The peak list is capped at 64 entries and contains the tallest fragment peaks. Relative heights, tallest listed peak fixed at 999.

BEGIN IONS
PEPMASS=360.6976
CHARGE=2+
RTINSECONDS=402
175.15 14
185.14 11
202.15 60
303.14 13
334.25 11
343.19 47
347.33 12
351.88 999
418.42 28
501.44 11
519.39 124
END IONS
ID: SNTASLK
Certainty: fairly confident
Formula: C29H53N9O12; Precursor mass error: -1.0 ppm; Matched intensity: 94%; Backbone bonds with an ion: 3 of 6; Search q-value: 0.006; Protein match: Large ribosomal subunit protein uL5 (rplE, Q8A488); Residues: 2-8; Species: Bacteroides thetaiotaomicron; Order taken from the database: S1-N2, S5-K7
Explained peaks: parent-H2O++ 351.88 | y5 519.39 | b2 202.15 | y4 418.42 | b3 303.14 | y3 347.33 | b2-NH3 185.14

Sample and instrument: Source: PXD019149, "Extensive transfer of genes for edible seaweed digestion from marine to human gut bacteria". Organism(s): Bacteroides thetaiotaomicron. Cells harvested in mid-exponential phase; soluble proteome by sonication, then SDS-PAGE with 10 gel slices and trypsin digestion; nano-UPLC C18 reversed-phase on LTQ-Orbitrap. Conditions of this sample: strain: 3731. The protein sample was treated with trypsin for digestion. The instrument was LTQ Orbitrap Classic, and the fragmentation method was CID. Fragment m/z values are accurate only to about 0.5.